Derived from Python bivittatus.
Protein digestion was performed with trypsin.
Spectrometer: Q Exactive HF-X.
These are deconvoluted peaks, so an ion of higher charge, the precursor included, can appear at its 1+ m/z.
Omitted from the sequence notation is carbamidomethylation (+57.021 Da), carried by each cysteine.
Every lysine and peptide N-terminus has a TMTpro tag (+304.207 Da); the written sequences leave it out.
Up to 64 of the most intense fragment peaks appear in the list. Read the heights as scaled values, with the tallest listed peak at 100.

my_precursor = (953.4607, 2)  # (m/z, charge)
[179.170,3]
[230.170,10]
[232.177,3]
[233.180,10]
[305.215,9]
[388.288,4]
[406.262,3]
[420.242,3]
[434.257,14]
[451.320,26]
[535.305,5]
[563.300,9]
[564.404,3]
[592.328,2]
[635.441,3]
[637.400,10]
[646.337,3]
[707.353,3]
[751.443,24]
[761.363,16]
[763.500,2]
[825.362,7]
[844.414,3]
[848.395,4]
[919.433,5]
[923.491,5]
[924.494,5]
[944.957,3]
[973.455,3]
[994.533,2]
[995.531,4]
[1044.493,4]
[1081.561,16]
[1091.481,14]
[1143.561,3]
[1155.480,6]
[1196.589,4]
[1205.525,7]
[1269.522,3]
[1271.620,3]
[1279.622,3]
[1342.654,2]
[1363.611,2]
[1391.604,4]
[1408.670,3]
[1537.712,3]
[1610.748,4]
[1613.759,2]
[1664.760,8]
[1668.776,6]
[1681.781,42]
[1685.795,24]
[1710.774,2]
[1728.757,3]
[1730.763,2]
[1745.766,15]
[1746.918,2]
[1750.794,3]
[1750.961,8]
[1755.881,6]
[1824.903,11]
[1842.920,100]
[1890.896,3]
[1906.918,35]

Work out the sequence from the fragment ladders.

The precursor appears at m/z 953.4607 with charge 2+; its neutral mass is 1904.907 Da.

y ions: C-terminus first, starting mass water plus a proton (19.018):
y1 451.320: +432.302 = K(+304.21)
y2 637.400: +186.080 = W
y3 751.443: +114.043 = N
y5 923.491: +172.048 = maybe D + G; order not shown
y6 994.533: +71.042 = A
y7 1081.561: +87.028 = S
y8 1196.589: +115.028 = D
Spacing between the final y ion and MH+: 709.33 = an unassigned stretch

We read the b series from the N-terminus, starting from a proton (1.007):
b1 434.257: +433.250 = E with the terminal +304.21
b2 563.300: +129.043 = E
b4 825.362: +262.062 = maybe D + M(+15.99), or M + M; order not shown
b ion 1155.480: +330.118 = an unassigned stretch
b ion 1269.522: +114.042 = N
Interval from the last b ion to the full peptide (MH+ less H2O): 618.38 = maybe K(+304.21) + W; order not shown

Between the cleavages of b 563.300 and y 1196.589, by the precursor mass: 147.03 = M(+15.99)

That gives EEM(ox)DSA(172.048 Da)NWK; these steps do not settle the rest.

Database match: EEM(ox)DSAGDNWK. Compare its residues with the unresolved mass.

The gap of 172.048 is GD, calculated 172.048.
Peptide mass: 1904.907 Da (calculated).

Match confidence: 0.99
Peak assignments: 305.215 tag ion; 406.262 a(1); 434.257 b(1); 451.320 y(1); 535.305 a(2); 563.300 b(2); 637.400 y(2); 646.337 b(3)-CH4SO; 751.443 y(3); 761.363 b(4)-CH4SO; 825.362 b(4); 848.395 b(5)-CH4SO; 919.433 b(6)-CH4SO; 923.491 y(5); 924.494 y(5) iso1; 944.957 prec-NH3(2+); 994.533 y(6); 1081.561 y(7); 1091.481 b(8)-CH4SO; 1155.480 b(8); 1196.589 y(8); 1205.525 b(9)-CH4SO; 1269.522 b(9); 1279.622 y(9)-CH4SO; 1391.604 b(10)-CH4SO; 1408.670 y(10)-CH4SO